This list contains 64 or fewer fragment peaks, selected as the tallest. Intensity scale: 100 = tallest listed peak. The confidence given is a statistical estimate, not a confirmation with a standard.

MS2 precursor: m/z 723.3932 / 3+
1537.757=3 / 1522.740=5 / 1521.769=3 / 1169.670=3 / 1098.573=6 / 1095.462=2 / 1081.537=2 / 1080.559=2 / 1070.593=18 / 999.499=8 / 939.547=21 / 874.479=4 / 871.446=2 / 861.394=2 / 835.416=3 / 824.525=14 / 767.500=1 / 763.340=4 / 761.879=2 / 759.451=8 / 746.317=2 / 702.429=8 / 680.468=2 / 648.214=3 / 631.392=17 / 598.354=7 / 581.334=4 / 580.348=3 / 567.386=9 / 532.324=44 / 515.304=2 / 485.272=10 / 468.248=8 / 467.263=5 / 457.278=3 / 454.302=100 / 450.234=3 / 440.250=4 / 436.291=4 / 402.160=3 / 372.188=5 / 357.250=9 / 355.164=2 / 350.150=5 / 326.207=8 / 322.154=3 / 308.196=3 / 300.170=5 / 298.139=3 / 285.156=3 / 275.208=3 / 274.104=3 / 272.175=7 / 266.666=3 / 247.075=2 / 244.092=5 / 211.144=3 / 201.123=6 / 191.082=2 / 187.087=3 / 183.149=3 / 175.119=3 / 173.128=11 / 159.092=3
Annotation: 357.250 (y3), 454.302 (y4), 567.386 (y5), 680.468 (y6), 767.500 (y7), 824.525 (y8), 939.547 (y9), 1070.593 (y10), 1169.670 (y11), 201.123 (b2), 372.188 (b4), 485.272 (b5), 598.354 (b6), 871.446 (b9), 999.499 (b10), 1098.573 (b11), 436.291 (y4-H2O), 355.164 (b4-NH3), 467.263 (b5-H2O), 468.248 (b5-NH3), 580.348 (b6-H2O), 581.334 (b6-NH3), 1080.559 (b11-H2O), 1081.537 (b11-NH3), 173.128 (a2), 457.278 (a5), 183.149 (int LP-CO), 211.144 (int LP), 244.092 (int DQ), 247.075 (int MD), 274.104 (int SAD), 285.156 (int LGN), 308.196 (int LPP), 402.160 (int SADQ)
Likeliest peptide: SLGNIISADQVMDGSLLPPLK
Conf.: 99%
Modified residues: none
Calculated monoisotopic mass: 2167.1559 Da
Precursor error: +0.9 ppm
Matched intensity: 64%
Cleavages seen: 14 of 20
Organism: Sordaria macrospora

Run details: The sample under study is from Sordaria macrospora. Sample details: strain: R19027 (wild type); genotype: wild type; genome: PRJNA391581; material: mycelium; time: 7 days; medium: BMM liquid medium; method: trypsin digestion, pH 8. The protease here was trypsin.